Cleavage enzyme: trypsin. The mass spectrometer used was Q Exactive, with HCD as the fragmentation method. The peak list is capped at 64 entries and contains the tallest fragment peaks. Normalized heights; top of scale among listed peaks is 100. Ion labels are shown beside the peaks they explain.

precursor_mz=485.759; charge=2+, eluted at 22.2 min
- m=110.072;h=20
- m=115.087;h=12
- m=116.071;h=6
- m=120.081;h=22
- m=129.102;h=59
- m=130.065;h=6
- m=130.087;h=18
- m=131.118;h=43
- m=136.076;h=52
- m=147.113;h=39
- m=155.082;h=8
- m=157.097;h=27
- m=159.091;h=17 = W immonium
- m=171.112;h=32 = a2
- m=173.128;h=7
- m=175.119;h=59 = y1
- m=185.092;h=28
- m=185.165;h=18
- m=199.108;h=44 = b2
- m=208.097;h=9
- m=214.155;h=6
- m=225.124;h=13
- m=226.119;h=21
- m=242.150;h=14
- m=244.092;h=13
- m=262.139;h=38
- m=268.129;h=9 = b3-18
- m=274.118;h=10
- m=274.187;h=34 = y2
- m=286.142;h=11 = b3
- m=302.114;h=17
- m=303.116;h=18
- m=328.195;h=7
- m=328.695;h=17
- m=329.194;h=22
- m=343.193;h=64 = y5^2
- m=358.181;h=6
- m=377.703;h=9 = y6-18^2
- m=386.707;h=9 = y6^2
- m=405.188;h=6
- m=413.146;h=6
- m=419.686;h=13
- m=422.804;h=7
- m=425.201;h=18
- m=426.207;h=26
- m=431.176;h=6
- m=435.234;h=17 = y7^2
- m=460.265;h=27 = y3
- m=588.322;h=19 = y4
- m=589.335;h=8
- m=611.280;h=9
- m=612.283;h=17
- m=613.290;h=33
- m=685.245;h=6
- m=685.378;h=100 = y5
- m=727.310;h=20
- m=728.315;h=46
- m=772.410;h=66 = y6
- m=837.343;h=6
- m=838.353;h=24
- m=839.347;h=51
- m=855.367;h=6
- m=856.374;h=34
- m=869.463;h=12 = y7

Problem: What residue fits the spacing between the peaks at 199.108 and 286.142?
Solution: A gap of 87.034 fits serine (S), residue mass 87.032.

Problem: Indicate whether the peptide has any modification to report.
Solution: Nope.

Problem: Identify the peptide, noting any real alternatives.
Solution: TPSPQWVR
Reliability: 99%

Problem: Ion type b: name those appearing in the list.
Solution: b2 and b3.

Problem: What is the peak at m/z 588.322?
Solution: m/z 588.322 is y4: the last 4 residues (QWVR), charge 1+.

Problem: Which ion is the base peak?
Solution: m/z 685.378 is labelled y5, which refers to the last 5 residues (PQWVR), charge 1+.